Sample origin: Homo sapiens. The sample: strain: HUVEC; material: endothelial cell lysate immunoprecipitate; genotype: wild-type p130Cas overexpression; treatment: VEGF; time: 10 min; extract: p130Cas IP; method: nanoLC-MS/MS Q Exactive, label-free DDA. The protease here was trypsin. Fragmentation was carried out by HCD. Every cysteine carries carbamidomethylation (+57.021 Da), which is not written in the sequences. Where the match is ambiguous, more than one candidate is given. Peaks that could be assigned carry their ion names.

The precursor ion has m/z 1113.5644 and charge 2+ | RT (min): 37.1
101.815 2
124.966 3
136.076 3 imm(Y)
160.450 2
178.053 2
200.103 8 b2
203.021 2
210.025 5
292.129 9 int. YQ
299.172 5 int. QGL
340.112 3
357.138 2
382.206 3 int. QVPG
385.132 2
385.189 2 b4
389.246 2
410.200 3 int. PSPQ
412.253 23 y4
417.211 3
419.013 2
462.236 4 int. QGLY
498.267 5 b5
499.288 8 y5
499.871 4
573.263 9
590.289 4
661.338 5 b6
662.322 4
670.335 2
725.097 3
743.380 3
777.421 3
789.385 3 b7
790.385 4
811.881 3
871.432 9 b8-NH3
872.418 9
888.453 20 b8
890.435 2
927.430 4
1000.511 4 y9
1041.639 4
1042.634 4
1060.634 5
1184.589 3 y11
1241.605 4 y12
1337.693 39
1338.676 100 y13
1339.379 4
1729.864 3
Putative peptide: AQQGLYQVPGPSPQFQ[Deamidated]SPPAK, uncertain, 55%; else AQQGLYQVPGPSPQ[Deamidated]FQSPPAK, uncertain, 45%
Source protein: Breast cancer anti-estrogen resistance protein 1 (BCAR1, P56945); Location: 123-143; Organism: Homo sapiens; Precursor neutral mass: 2225.114 Da